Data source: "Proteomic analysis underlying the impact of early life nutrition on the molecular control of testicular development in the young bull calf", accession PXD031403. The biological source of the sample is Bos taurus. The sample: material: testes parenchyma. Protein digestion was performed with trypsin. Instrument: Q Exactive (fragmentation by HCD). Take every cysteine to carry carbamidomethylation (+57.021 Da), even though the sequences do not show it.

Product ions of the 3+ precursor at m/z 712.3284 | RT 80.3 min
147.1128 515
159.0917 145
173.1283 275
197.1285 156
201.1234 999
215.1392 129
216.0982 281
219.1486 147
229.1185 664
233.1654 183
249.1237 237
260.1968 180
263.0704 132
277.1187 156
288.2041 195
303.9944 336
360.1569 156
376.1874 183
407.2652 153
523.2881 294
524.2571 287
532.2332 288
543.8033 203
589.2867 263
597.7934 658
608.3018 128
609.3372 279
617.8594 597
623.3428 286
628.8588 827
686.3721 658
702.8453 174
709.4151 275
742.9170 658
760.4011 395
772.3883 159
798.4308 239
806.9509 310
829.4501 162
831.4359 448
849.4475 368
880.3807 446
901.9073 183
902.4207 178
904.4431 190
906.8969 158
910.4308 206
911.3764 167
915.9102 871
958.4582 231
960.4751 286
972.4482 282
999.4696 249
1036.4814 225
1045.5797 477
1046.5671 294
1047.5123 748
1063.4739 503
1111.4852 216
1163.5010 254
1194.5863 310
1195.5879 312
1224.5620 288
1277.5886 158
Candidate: SQTPSESPFTDWYPDHLK
Reliability: 0.90
Modifications: none; Elemental formula: C97H135N23O32; Mass error: -0.5 ppm; Share of listed intensity explained: 7%; Bonds covered: 4 of 17; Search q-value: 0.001; Protein: Thyroid transcription factor 1-associated protein 26 (CCDC59, A5PJN1); Protein positions: 76-93; Taxon: Bos taurus
Fragment ions: 147.1128 = y1, 159.0917 = imm W, 216.0982 = b2, 260.1968 = y2, 609.3372 = y5